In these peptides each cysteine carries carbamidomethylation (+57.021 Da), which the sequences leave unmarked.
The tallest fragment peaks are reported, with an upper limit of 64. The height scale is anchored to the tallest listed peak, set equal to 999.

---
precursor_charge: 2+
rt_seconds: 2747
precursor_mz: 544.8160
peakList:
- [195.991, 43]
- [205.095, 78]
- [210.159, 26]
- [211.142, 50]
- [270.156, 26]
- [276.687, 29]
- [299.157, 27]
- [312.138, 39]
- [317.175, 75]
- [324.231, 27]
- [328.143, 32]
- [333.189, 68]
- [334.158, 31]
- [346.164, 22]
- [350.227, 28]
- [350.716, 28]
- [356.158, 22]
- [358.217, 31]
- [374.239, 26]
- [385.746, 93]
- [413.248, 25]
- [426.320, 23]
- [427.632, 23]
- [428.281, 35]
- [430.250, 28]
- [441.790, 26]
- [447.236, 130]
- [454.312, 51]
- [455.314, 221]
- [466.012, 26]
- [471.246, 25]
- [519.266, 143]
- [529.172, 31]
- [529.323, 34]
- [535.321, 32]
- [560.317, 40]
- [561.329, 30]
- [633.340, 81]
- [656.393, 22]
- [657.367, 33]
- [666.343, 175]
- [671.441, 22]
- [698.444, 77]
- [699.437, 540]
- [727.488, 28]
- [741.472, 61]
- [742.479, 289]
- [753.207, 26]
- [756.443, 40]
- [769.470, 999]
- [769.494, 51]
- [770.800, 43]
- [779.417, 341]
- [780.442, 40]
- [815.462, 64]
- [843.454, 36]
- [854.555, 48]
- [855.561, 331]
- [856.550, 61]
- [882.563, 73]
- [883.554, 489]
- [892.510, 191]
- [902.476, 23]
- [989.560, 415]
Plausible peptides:
  VPILFWWK	99%
Chemical formula: C59H81N11O9 | Calculated monoisotopic mass: 1087.6219 Da | Precursor mass error: -4.1 ppm | Matched intensity: 24% | Protein: Alkaline phosphatase (CCNA_02545, A0A0H3CCE1) | Location: 505-512 | Organism: Caulobacter vibrioides | Order taken from the database: W7-K8
Peak labels:
m/z 333.189: y2
m/z 447.236: LFW internal
m/z 519.266: y3
m/z 666.343: y4
m/z 756.443: b6
m/z 779.417: y5
m/z 843.454: PILFWW internal
m/z 892.510: y6
m/z 989.560: y7

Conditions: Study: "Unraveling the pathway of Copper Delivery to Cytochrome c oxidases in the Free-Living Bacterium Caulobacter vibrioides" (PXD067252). Organism: Caulobacter vibrioides NA1000. Conditions of this sample: strain: NA1000; material: whole cells. Digested with trypsin. Spectra from timsTOF Pro.